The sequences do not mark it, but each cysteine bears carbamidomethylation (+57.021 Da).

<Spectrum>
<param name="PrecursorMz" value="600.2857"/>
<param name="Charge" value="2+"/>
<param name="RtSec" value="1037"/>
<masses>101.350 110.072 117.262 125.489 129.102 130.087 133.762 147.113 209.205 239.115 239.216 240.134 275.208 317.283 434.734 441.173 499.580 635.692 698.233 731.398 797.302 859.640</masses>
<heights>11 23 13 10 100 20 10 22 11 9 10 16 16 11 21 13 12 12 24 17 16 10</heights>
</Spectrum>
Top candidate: SDEHNDVQKK [firm]
Mods: none
Monoisotopic mass: 1198.5578 Da
Precursor mass error: -0.8 ppm
Cleavages seen: 6 of 9
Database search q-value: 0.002
Species: Homo sapiens
Precursor neutral mass: 1198.557 Da
Stretches of unproven order: S1-E3, N5-D6
Peak identities: 147.113 [y1], 275.208 [y2], 731.398 [y6], 434.734 [y7++], 698.233 [b6], 797.302 [b7], 129.102 [y1-H2O], 130.087 [y1-NH3], 110.072 [immonium H]

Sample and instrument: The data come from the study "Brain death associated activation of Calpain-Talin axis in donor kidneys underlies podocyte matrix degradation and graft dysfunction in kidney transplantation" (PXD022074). This one is from Homo sapiens. Recorded for this sample: run type: fraction series; material: kidney cortex biopsy, pooled; fraction: gel slice 03. Digestion was done with trypsin. Mass spectrometer: Q Exactive HF.